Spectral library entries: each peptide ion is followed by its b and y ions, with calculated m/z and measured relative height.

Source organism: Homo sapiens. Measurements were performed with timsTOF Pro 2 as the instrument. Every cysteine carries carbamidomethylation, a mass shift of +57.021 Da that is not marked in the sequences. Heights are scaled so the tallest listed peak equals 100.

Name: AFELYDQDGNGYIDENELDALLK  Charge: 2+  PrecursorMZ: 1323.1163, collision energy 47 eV
(260.197,63) <y2>
(348.155,59) <b3>
(444.318,72) <y4>
(559.345,11) <y5>
(624.303,100) <b5>
(672.429,32) <y6>
(739.330,15) <b6>
(867.388,80) <b7>
(982.415,69) <b8>
(1039.437,63) <b9>
(1159.584,49) <y10>
(1272.668,28) <y11>
(1435.731,56) <y12>
(1486.649,37) <b13>
(1601.675,52) <b14>

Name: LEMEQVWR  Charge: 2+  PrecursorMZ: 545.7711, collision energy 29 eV
(243.134,23) <b2>
(361.198,30) <y2>
(374.174,24) <b3>
(460.267,15) <y3>
(503.217,6) <b4>
(588.325,32) <y4>
(631.276,11) <b5>
(717.368,45) <y5>
(730.344,2) <b6>
(848.408,100) <y6>
(916.423,4) <b7>
(977.451,26) <y7>

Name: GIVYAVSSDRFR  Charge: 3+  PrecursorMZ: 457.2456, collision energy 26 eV
(322.187,11) <y2>
(384.193,11) <y6^2+>
(433.728,20) <y7^2+>
(469.246,30) <y8^2+>
(478.288,7) <y3>
(504.282,8) <b5>
(550.778,46) <y9^2+>
(600.312,100) <y10^2+>
(680.347,10) <y5>
(767.379,9) <y6>
(866.448,2) <y7>
(937.485,12) <y8>

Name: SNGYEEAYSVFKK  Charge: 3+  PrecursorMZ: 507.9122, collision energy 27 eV
(304.692,41) <y5^2+>
(422.167,57) <b4>
(422.276,39) <y3>
(486.263,48) <y8^2+>
(521.345,30) <y4>
(550.785,64) <y9^2+>
(551.210,8) <b5>
(608.377,44) <y5>
(660.827,100) <y11^2+>
(680.252,36) <b6>
(717.849,90) <y12^2+>
(751.289,32) <b7>
(771.440,66) <y6>
(842.477,37) <y7>
(971.520,45) <y8>
(1100.562,23) <y9>

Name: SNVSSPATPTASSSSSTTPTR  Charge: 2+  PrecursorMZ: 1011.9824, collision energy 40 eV
(373.219,22) <y3>
(388.183,27) <b4>
(475.215,14) <b5>
(572.267,37) <b6>
(643.305,25) <b7>
(662.347,32) <y6>
(744.352,43) <b8>
(749.379,6) <y7>
(836.411,12) <y8>
(841.405,17) <b9>
(942.453,34) <b10>
(1010.475,5) <y10>
(1013.490,100) <b11>
(1274.586,14) <b14>
(1279.612,43) <y13>
(1380.660,5) <y14>
(1451.697,13) <y15>
(1548.750,5) <y16>

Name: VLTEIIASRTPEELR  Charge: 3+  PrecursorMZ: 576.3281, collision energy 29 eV
(288.203,5) <y2>
(314.207,5) <b3>
(417.246,7) <y3>
(443.250,3) <b4>
(450.749,4) <y7^2+>
(494.265,5) <y8^2+>
(529.783,7) <y9^2+>
(556.334,6) <b5>
(586.325,10) <y10^2+>
(642.867,17) <y11^2+>
(643.341,5) <y5>
(669.418,2) <b6>
(707.388,18) <y12^2+>
(744.389,1) <y6>
(757.912,100) <y13^2+>
(814.454,15) <y14^2+>
(900.490,3) <y7>
(1058.559,2) <y9>

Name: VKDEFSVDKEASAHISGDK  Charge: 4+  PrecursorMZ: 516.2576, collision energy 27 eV
(260.142,60) <y5^2+>
(319.161,38) <y3>
(328.672,56) <y6^2+>
(343.198,43) <b3>
(364.190,74) <y7^2+>
(406.193,61) <y4>
(407.706,34) <y8^2+>
(443.225,90) <y9^2+>
(472.240,42) <b4>
(507.746,62) <y10^2+>
(519.277,40) <y5>
(571.794,100) <y11^2+>
(624.809,40) <b11^2+>
(629.307,46) <y12^2+>
(656.336,7) <y6>
(678.841,27) <y13^2+>
(703.844,54) <b13^2+>
(706.341,15) <b6>
(722.357,41) <y14^2+>
(727.373,76) <y7>
(772.373,41) <b14^2+>
(795.892,47) <y15^2+>
(814.405,20) <y8>
(860.413,85) <y16^2+>
(885.442,76) <y9>
(917.926,18) <y17^2+>
(920.436,22) <b8>
(1014.485,42) <y10>
(1142.580,20) <y11>
(1257.607,20) <y12>

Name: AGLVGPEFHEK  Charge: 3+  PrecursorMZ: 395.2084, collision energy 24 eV
(242.150,26) <b3>
(276.155,29) <y2>
(393.693,73) <y6^2+>
(413.214,31) <y3>
(422.203,65) <y7^2+>
(471.738,45) <y8^2+>
(528.280,39) <y9^2+>
(556.790,45) <y10^2+>
(560.283,21) <y4>
(689.325,59) <y5>
(786.378,67) <y6>
(843.400,100) <y7>
(942.468,24) <y8>

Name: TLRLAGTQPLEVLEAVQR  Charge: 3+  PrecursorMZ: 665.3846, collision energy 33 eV
(215.139,12) <b2>
(303.178,8) <y2>
(357.219,14) <b7^2+>
(358.208,25) <y6^2+>
(402.246,13) <y3>
(407.743,14) <y7^2+>
(421.248,36) <b8^2+>
(469.775,18) <b9^2+>
(473.283,19) <y4>
(484.324,16) <b4>
(526.317,26) <b10^2+>
(555.361,11) <b5>
(577.332,19) <y10^2+>
(590.838,17) <b11^2+>
(602.326,36) <y5>
(612.383,13) <b6>
(640.372,8) <b12^2+>
(696.914,16) <b13^2+>
(713.430,16) <b7>
(715.410,44) <y6>
(796.954,18) <b15^2+>
(814.478,76) <y7>
(841.489,100) <b8>
(846.488,6) <b16^2+>
(943.521,33) <y8>
(1051.626,12) <b10>
(1056.605,13) <y9>
(1153.658,14) <y10>
(1180.668,10) <b11>
(1279.737,9) <b12>
(1281.716,7) <y11>
(1521.864,4) <b14>

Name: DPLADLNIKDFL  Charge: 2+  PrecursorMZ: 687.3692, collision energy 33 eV
(213.087,42) <b2>
(279.170,64) <y2>
(326.171,58) <b3>
(397.208,32) <b4>
(512.235,29) <b5>
(522.292,48) <y4>
(625.319,35) <b6>
(635.376,30) <y5>
(749.419,75) <y6>
(852.446,66) <b8>
(862.503,59) <y7>
(977.530,41) <y8>
(980.541,52) <b9>
(1048.567,100) <y9>
(1095.568,28) <b10>
(1161.651,38) <y10>
(1242.636,38) <b11>

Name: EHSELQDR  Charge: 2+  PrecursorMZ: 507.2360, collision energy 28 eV
(267.109,33) <b2>
(290.146,23) <y2>
(354.141,34) <b3>
(418.204,3) <y3>
(483.183,40) <b4>
(531.289,30) <y4>
(596.267,13) <b5>
(660.331,14) <y5>
(724.326,10) <b6>
(747.363,100) <y6>
(839.353,25) <b7>
(884.422,26) <y7>

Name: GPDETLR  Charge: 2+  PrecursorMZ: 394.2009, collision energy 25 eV
(270.108,7) <b3>
(288.203,7) <y2>
(389.251,20) <y3>
(399.151,6) <b4>
(500.199,1) <b5>
(518.293,30) <y4>
(613.283,6) <b6>
(633.320,100) <y5>
(730.373,6) <y6>

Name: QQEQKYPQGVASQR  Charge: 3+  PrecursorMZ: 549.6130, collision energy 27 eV
(386.167,30) <b3>
(390.210,35) <y3>
(421.728,14) <y8^2+>
(461.247,85) <y4>
(514.226,13) <b4>
(515.751,39) <b8^2+>
(544.262,38) <b9^2+>
(560.315,65) <y5>
(567.307,40) <y10^2+>
(617.337,41) <y6>
(629.315,15) <b11^2+>
(631.336,100) <y11^2+>
(695.857,15) <y12^2+>
(745.395,24) <y7>
(805.384,21) <b6>
(842.448,30) <y8>
(1005.511,6) <y9>

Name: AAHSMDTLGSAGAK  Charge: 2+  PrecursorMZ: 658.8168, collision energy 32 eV
(280.140,51) <b3>
(367.172,25) <b4>
(433.241,40) <y5>
(498.213,37) <b5>
(603.346,11) <y7>
(613.240,33) <b6>
(704.394,32) <y8>
(714.288,38) <b7>
(819.421,8) <y9>
(884.393,18) <b9>
(950.461,43) <y10>
(971.425,44) <b10>
(1037.493,100) <y11>